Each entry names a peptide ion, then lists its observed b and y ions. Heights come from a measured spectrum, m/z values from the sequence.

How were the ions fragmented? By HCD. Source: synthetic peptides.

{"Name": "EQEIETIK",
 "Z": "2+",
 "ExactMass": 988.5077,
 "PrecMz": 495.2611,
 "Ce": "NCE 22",
 "mz": [147.113,258.108,260.197,361.245,387.151,430.740,490.287,603.371,732.414],
 "intensity": [160,90,80,300,20,40,999,400,639],
 "annotation": ["y1","b2","y2","y3","b3","y7²⁺","y4","y5","y6"]}

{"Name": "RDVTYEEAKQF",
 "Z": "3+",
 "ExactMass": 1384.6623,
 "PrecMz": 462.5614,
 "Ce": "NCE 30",
 "mz": [166.086,272.135,294.145,371.204,422.240,472.251,493.277,610.799,622.320,635.315,751.362,764.357,893.400,964.437,1092.532],
 "intensity": [160,150,150,270,130,999,220,60,220,709,120,240,60,50,40],
 "annotation": ["y1","b2","y2","b3","y3","b4","y4","b10²⁺","y5","b5","y6","b6","b7","b8","b9"]}

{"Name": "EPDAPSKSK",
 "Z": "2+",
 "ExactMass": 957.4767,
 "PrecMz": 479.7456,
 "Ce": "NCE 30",
 "mz": [147.113,234.145,273.666,309.184,362.240,366.698,415.224,449.272,546.325,617.362,732.389,812.378],
 "intensity": [110,140,90,60,50,40,120,100,999,190,200,40],
 "annotation": ["y1","y2","y5²⁺","y6²⁺","y3","y7²⁺","y8²⁺","y4","y5","y6","y7","b8"]}